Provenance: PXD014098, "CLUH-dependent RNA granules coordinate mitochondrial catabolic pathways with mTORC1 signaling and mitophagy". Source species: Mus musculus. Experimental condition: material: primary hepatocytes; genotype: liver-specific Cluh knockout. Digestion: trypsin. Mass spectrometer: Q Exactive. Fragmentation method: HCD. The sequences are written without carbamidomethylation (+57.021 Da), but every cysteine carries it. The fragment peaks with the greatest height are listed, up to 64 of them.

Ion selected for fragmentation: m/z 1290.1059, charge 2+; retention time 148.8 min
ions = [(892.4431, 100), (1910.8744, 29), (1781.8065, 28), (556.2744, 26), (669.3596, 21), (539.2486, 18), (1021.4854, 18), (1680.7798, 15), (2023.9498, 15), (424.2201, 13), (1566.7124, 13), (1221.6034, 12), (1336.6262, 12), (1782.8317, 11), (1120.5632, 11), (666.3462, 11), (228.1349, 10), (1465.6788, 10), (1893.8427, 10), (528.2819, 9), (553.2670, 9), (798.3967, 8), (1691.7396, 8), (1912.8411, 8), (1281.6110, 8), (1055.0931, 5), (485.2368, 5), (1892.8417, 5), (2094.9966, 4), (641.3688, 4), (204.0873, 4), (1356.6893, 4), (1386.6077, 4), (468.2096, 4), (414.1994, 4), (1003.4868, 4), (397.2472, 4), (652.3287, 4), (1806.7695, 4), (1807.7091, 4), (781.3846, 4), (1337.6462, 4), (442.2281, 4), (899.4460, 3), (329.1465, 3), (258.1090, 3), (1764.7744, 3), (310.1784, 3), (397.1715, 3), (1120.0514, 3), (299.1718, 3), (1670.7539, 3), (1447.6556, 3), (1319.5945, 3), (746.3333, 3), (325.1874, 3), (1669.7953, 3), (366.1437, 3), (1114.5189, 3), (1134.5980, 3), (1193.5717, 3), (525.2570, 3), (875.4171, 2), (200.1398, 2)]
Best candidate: NLADAAIETNTEDSLEPELENYK [0.99]
Mods: none
Chemical formula: C109H171N27O45
Share of listed intensity explained: 83%
Bonds covered: 18 of 22
Protein: von Willebrand factor A domain-containing protein 8 (Vwa8, Q8CC88)
Position in protein: 700-722
Organism: Mus musculus
Order taken from the database: N1-L2, S14-L15, P17-E18, Y22-K23
What each peak is: 200.1398 a2; 228.1349 b2; 258.1090 int(ADA); 299.1718 b3; 310.1784 y2; 329.1465 int(ADAA); 397.1715 b4-NH3; 414.1994 b4; 424.2201 y3; 468.2096 b5-NH3; 485.2368 b5; 528.2819 a6; 539.2486 b6-NH3; 553.2670 y4; 556.2744 b6; 652.3287 b7-NH3; 666.3462 y5; 669.3596 b7; 746.3333 int(PELENY); 781.3846 b8-NH3; 798.3967 b8; 875.4171 y7-NH3; 892.4431 y7; 899.4460 b9; 1003.4868 y8-H2O; 1021.4854 y8; 1114.5189 b11; 1221.6034 y10; 1281.6110 precursor-NH3++; 1319.5945 y11-NH3; 1336.6262 y11; 1447.6556 y12-H2O; 1465.6788 y12; 1566.7124 y13; 1670.7539 b16-NH3; 1680.7798 y14; 1764.7744 y15-NH3; 1781.8065 y15; 1892.8417 y16-H2O; 1893.8427 y16-NH3; 1910.8744 y16; 2023.9498 y17; 2094.9966 y18